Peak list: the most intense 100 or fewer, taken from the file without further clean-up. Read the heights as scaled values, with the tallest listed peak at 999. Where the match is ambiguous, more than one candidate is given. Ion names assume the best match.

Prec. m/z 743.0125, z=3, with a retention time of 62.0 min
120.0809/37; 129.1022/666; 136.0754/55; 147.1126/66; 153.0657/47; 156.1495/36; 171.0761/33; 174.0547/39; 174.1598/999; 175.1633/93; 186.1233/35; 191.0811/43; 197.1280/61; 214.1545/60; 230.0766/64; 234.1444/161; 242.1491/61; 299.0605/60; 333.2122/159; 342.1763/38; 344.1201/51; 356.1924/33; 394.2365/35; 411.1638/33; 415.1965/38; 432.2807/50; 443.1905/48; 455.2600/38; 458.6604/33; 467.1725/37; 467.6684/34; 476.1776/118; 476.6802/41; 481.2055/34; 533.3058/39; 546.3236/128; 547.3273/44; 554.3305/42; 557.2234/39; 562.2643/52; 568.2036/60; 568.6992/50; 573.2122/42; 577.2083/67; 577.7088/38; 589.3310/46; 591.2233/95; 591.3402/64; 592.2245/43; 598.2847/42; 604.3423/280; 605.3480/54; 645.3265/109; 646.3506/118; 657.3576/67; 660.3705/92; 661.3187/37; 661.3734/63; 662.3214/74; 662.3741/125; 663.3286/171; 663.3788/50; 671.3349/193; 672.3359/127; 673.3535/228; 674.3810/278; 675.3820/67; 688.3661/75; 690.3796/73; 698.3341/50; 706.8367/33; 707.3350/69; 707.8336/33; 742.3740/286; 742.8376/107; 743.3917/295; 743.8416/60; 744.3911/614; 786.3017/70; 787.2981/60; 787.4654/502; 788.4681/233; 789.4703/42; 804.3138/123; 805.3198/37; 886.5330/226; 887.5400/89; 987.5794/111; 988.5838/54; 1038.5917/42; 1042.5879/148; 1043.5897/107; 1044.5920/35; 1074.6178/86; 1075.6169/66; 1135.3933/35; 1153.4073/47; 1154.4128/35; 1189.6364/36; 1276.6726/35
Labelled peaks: 129.1022 y(1)-H2O | 787.4654 y(7) | 674.3810 y(6) | 788.4681 y(7) M+1 | 886.5330 y(8) | 234.1444 y(2) | 333.2122 y(3) | 546.3236 y(5) | 804.3138 b(6) | 987.5794 y(9) | 887.5400 y(8) M+1 | 1074.6178 y(10) | 786.3017 b(6)-H2O | 675.3820 y(6) M+1 | 657.3576 y(6)-NH3 | 1075.6169 y(10) M+1 | 147.1126 y(1) | 242.1491 b(2) | 787.2981 b(6)-H2O M+1 | 214.1545 a(2) | 988.5838 y(9) M+1 | 432.2807 y(4) | 443.1905 b(3)-NH3 | 1153.4073 b(9) | 547.3273 y(5) M+1 | 789.4703 y(7) M+2 | 342.1763 int. QNV | 455.2600 int. VLQN | 805.3198 b(6) M+1 | 1189.6364 y(11) | 394.2365 y(7)^2+ | 1154.4128 b(9) M+1 | 1135.3933 b(9)-H2O | 1276.6726 y(12) | 356.1924 int. LQN
Putative peptide: QIW(diox)DNDM(ox)SDSTVLQNVVSK, fairly confident
PTMs: dioxidation on W3 and oxidation on M7 | Elemental formula: C92H147N25O37S | Precursor error: +2.1 ppm | Precursor neutral mass: 2226.016 Da | Residues whose order the peaks leave open: Q1-I2, W3-D6

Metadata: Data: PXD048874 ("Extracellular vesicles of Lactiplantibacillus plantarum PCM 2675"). Proteolysis: trypsin. The peptides were measured on Q Exactive HF.